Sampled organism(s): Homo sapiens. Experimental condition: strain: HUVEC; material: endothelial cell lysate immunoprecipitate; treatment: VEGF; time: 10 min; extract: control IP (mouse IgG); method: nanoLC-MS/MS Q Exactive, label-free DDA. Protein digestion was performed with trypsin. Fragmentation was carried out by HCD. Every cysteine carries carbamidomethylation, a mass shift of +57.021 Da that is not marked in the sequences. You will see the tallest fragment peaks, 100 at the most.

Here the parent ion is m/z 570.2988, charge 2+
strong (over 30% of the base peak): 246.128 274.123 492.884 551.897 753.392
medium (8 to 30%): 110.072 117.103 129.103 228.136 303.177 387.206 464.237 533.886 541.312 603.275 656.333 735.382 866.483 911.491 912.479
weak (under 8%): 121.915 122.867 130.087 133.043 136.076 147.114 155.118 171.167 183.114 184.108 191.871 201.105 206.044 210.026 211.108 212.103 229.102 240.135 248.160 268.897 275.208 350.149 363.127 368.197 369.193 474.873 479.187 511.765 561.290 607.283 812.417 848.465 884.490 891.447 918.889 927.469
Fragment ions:
y1	147.114
y2	275.208
y4	541.312
y5	656.333
y6	753.392
y7	866.483
b2	274.123
b3	387.206
y1-18	129.103
y1-17	130.087
y6-18	735.382
y6-18^2	368.197
y7-18	848.465
b3-18	369.193
a1	133.043
a2	246.128
parent-18^2	561.290
internal PN[+0.9840]H	350.149
internal PN[+0.9840]HE	479.187
internal PN[+0.9840]HEK	607.283
immonium H	110.072
Proposed sequence: CIIPN[+0.9840]HEKK
Probability: 0.99
Other candidates: none close
Mods: deamidation on N5; Monoisotopic mass: 1138.5805 Da; Intensity explained: 58%; Backbone bonds with an ion: 6 of 8; Source protein: Myosin-9 (MYH9, P35579); Observed mass: 1138.583 Da; Residues whose order the peaks leave open: C1-I2, H6-E7